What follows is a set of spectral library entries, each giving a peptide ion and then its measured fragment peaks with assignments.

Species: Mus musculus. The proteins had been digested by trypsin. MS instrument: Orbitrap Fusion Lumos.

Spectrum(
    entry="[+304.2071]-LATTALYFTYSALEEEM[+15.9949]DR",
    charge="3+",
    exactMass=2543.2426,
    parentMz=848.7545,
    masses=np.array([762.467,875.550,136.075,744.456,673.419,1031.461,691.430,1038.613,655.409,120.080,418.298,944.430,1194.524,175.119,873.393,451.319,1295.571,760.309,489.335,631.267,1442.638,590.382,937.392,394.176,1095.459,502.225,824.307,305.214,283.144,695.264,745.359,1008.427,230.170,1258.524,734.471,249.123,572.372,404.282,390.303,686.349,237.123,718.441,742.297,334.139,290.145,647.404,761.466,1185.682,231.112,669.424,1359.570,436.254,110.071,564.403,243.133,221.128,566.223,249.159,548.372,412.186,233.092,1010.617,167.081,1268.722]),
    heights=np.array([100,95,50,42,37,34,27,24,23,22,21,21,20,19,18,17,16,15,14,12,11,11,11,10,9,9,9,8,6,6,6,5,5,5,5,5,5,5,5,4,4,4,4,4,4,4,4,3,3,3,3,3,3,3,3,3,3,3,3,3,3,3,3,3]),
    annotation=["b5","b6","immonium Y","b5-H2O","b4-H2O","y9-CH4SO","b4","b7","","immonium F","b1","y8-CH4SO","y10-CH4SO","y1","y7-CH4SO","","y11-CH4SO","y6-CH4SO","b2","y5-CH4SO","y12-CH4SO","b3","y7","internal YFT-H2O","y9","y4-CH4SO","y6","intact tag","","y5","","y8","","y10","a5","internal FT","b3-H2O","","a1","","","","","","y2","","","b8","internal FT-H2O","","y11","","","","internal LE","internal FT-CO","y4","","","internal YFT","","a7","","b9-H2O"]
)
P(correct): 99%

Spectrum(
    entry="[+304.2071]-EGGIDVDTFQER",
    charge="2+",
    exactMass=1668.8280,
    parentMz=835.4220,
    masses=np.array([680.334,1513.710,894.429,175.118,305.213,776.409,1496.690,1236.583,230.169,333.187,120.080,158.092,990.506,579.287,548.298,388.287,636.308,434.256,221.128,397.182,343.160,1493.682,855.415,258.106,1510.694,661.384,215.102,468.276,755.413,398.166,432.218,795.361,304.160,276.133,415.193,406.261,269.123,778.333,112.086,380.155,217.081,662.324,478.270,1440.674,377.181,187.107,448.215,1365.625,241.081,1495.701,1509.708,1009.457,116.070,491.276,663.307,249.123,232.176,876.418,316.149,1163.583,1422.645,1073.543,115.086,228.134]),
    heights=np.array([100,98,50,41,26,24,19,16,16,14,13,13,13,12,11,11,11,11,10,9,8,8,7,7,7,7,7,7,7,6,6,6,6,6,6,6,5,5,5,5,4,4,4,4,4,4,4,4,4,4,4,4,4,4,4,4,4,4,3,3,3,3,3,3]),
    annotation=["y5","","y7","y1","intact tag","b5","","y11","","","immonium F","y1-NH3","b7","y4","b3","","","b1","internal TF-CO","","internal GGID","","","internal QE","","b4","internal DV","","","","y3","y6","y2","internal FQ","y3-NH3","a1","","y6-NH3","immonium R-NH3","","internal DT","y5-H2O","","","internal TFQ","internal DV-CO","","","","","","y8","","b2","y5-NH3","internal TF","","y7-H2O","internal VDT","","","b8-H2O","","internal GGI"]
)
P(correct): 99%

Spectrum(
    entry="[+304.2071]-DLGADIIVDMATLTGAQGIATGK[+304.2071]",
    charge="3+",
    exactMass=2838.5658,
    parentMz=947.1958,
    masses=np.array([889.493,776.409,1002.576,721.403,451.319,954.498,619.372,1101.645,680.424,1216.670,609.388,508.340,850.530,120.080,829.509,230.169,305.213,834.487,388.287,452.282,548.335,420.240,807.419,861.497,328.186,716.423,533.323,661.382,175.118,136.075,388.708,227.102,564.403,110.071,376.251,1347.711,392.245,323.224,678.375,1418.745,232.139,545.266,418.163,183.148,1501.786,199.107,215.138,590.345,1106.644,232.176,1071.634,243.133,286.121,2202.035,1207.693,606.376,297.155,418.298,229.117,186.087,522.355,806.494,793.509,608.840]),
    heights=np.array([100,85,70,47,33,29,26,26,26,25,21,20,17,15,14,14,13,12,10,9,8,8,7,7,7,7,7,7,7,6,6,6,6,5,5,5,5,5,5,5,5,5,5,4,4,4,4,4,4,4,4,4,4,4,4,4,4,4,4,4,3,3,3,3]),
    annotation=["b6","b5","b7","","y1","","","b8","y4","b9","y3","y2","y6","","","","intact tag","","","","","b1","","a6","internal IVD","","b2","b4","","","","","","","","b10","a1","","","b11","","","","","b12-H2O","","internal TL","b3","y9","","","","","","y10","","","","internal DI","internal QG","","","y5",""]
)
P(correct): 99%

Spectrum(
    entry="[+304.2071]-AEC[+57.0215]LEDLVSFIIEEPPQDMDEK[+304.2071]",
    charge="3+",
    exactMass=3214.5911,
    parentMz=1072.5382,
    masses=np.array([1022.476,1263.617,1135.559,907.450,665.323,451.319,1303.648,2799.497,120.080,778.407,305.214,418.297,1166.567,1360.804,580.361,1234.629,390.303,175.118,505.293,181.587,230.170,438.198,941.457,389.707,815.512,226.118,136.075,687.398,138.055,323.225,826.430,388.287,201.123,376.251,838.459,3059.675,1108.494,204.086,110.071,341.145,245.076,569.287,1451.721,695.389,358.160,684.264,243.133,227.102,235.107,282.181,199.180,333.165,215.138,1531.850,790.256,661.835,492.292,574.313,233.164,232.176,587.213,1052.495,288.154,638.409]),
    heights=np.array([100,66,35,33,30,29,23,21,20,19,18,18,16,14,12,12,11,11,10,10,10,10,10,10,10,9,8,7,7,6,6,6,6,6,6,5,5,5,5,5,5,5,5,5,5,4,4,4,4,4,4,4,4,4,4,4,4,3,3,3,3,3,3,3]),
    annotation=["b6","y8","b7","b5","b3","y1","b9-H2O","","immonium F","b4","intact tag","","y7","","y2","b8","","","b2","","","internal PPQD","y5","","","internal PQ","","","","","y4","","","b1","","","","","","internal PQD","internal ED","","","y3","internal LED","internal PPQDMD","internal LE","internal EP","internal SF","","","","internal LE-CO","","","","","","","","internal PQDMD","y6-NH3","",""]
)
P(correct): 99%

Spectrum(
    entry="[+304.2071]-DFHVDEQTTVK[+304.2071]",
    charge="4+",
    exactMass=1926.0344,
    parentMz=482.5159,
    masses=np.array([451.319,704.367,918.462,538.351,418.298,136.075,1047.505,567.309,617.393,489.335,420.241,550.387,1064.531,676.372,110.071,803.435,305.214,230.170,1175.563,1019.510,390.303,667.393,531.381,1258.599,506.361,616.390,488.332,589.398,388.288,171.076,450.316,780.454,537.349,600.403,649.383,651.435,185.092,285.134,417.295,167.081,247.107,173.128,618.412,499.229,747.455,539.314,566.345,1029.496,830.455,1147.567,265.118,240.097,752.462,698.381,323.224,245.076,1341.636,232.176,293.113,120.080,199.071,195.076,212.103,284.160]),
    heights=np.array([100,63,56,42,40,39,37,37,36,31,29,29,21,21,20,14,14,11,11,10,9,9,9,8,8,7,6,6,6,6,6,5,5,5,5,5,5,5,4,4,4,4,4,4,4,4,4,4,3,3,3,3,3,3,3,2,2,2,2,2,2,2,2,2]),
    annotation=["y1","b3","b5","","","","b6","b2","","","b1","y2","","a3","immonium H","b4","intact tag","","b7","a6","","","","b8-H2O","","","","","","","","","","","","y3","","internal FH","","","","","","internal FHVD","","a2","","b6-H2O","","a7","","","","","","internal DE","","","","immonium F","","","",""]
)
P(correct): 99%

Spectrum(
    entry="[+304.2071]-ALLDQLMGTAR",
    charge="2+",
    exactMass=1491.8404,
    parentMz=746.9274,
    masses=np.array([1336.722,776.407,1332.709,1319.698,451.319,175.118,376.251,120.080,305.214,489.335,845.503,230.170,717.445,110.071,602.418,689.414,136.075,1117.601,891.433,1365.717,958.586,348.256,404.225,323.224,357.176,1263.681,418.298,758.400,1045.560,148.858,1004.517,244.092,148.878,759.380,388.287,158.092,1188.638,648.349,576.330,246.155,1245.658,420.241,470.260,1315.686,1511.892,518.238,535.263,1292.694,159.091,312.151,452.282,387.198,932.480,148.889,169.133,737.389,148.846,197.128,564.404,634.372,148.849,229.118,1294.698,201.123]),
    heights=np.array([100,43,18,17,14,14,13,12,11,9,9,9,8,8,7,6,6,5,5,5,5,5,4,4,4,4,4,4,4,3,3,3,3,3,3,3,3,3,3,3,3,3,2,2,2,2,2,2,2,2,2,2,2,2,2,2,2,2,2,2,2,2,2,2]),
    annotation=["","y7","","","","y1","b1","","intact tag","b2","b5","","b4","","b3","","","y10","y8","","b6","a1","y4","","internal LDQ","","","y7-H2O","","","y9","","","y7-NH3","","y1-NH3","","y6","","y2","","","internal LLDQ","","","y5-NH3","y5","","","","","y4-NH3","","","","","","","","","","","",""]
)
P(correct): 99%